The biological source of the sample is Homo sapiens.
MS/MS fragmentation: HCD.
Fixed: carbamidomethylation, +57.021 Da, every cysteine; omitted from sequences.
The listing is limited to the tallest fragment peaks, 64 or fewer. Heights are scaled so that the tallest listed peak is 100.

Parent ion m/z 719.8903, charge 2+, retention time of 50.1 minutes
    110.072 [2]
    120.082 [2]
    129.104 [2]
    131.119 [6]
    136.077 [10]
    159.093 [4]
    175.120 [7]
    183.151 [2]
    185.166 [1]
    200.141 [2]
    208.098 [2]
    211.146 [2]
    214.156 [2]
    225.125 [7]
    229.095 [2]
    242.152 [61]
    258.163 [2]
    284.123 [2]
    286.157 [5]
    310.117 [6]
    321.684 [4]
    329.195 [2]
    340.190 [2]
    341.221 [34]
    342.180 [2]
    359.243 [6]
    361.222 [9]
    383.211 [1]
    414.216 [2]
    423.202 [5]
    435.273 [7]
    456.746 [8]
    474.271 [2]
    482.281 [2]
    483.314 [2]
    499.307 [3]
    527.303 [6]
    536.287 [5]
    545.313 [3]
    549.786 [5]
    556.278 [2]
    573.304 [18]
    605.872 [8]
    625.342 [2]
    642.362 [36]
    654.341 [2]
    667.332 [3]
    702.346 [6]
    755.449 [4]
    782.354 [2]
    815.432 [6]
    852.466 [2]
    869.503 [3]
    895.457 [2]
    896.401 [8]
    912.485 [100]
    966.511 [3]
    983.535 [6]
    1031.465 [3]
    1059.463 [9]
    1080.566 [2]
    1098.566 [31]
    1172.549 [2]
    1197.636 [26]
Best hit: IQVWPLEPDSVR (99%)
Chemical formula: C66H103N17O19; Cleavages seen: 8 of 11; Protein: Interleukin-17 receptor C (IL17RC, Q8NAC3); Order not fixed by the main ion series: I1-Q2, P8-D9, S10-V11
Peak labels:
    110.072 [2] = ?
    120.082 [2] = ?
    129.104 [2] = ?
    131.119 [6] = ?
    136.077 [10] = ?
    159.093 [4] = imm W
    175.120 [7] = y1
    183.151 [2] = internal-PL-CO
    185.166 [1] = ?
    200.141 [2] = ?
    208.098 [2] = ?
    211.146 [2] = internal-PL
    214.156 [2] = a2
    225.125 [7] = b2-NH3
    229.095 [2] = ?
    242.152 [61] = b2
    258.163 [2] = internal-VW-CO
    284.123 [2] = ?
    286.157 [5] = internal-VW
    310.117 [6] = ?
    321.684 [4] = ?
    329.195 [2] = ?
    340.190 [2] = internal-PLE
    341.221 [34] = b3
    342.180 [2] = ?
    359.243 [6] = ?
    361.222 [9] = y3
    383.211 [1] = internal-VWP
    414.216 [2] = internal-QVW
    423.202 [5] = ?
    435.273 [7] = ?
    456.746 [8] = y8 2+
    474.271 [2] = ?
    482.281 [2] = ?
    483.314 [2] = ?
    499.307 [3] = a4
    527.303 [6] = b4
    536.287 [5] = ?
    545.313 [3] = ?
    549.786 [5] = y9 2+
    556.278 [2] = y5-NH3
    573.304 [18] = y5
    605.872 [8] = ?
    625.342 [2] = ?
    642.362 [36] = ?
    654.341 [2] = y11-H2O 2+
    667.332 [3] = ?
    702.346 [6] = y6
    755.449 [4] = ?
    782.354 [2] = ?
    815.432 [6] = y7
    852.466 [2] = ?
    869.503 [3] = ?
    895.457 [2] = y8-NH3
    896.401 [8] = ?
    912.485 [100] = y8
    966.511 [3] = ?
    983.535 [6] = ?
    1031.465 [3] = ?
    1059.463 [9] = ?
    1080.566 [2] = ?
    1098.566 [31] = y9
    1172.549 [2] = ?
    1197.636 [26] = y10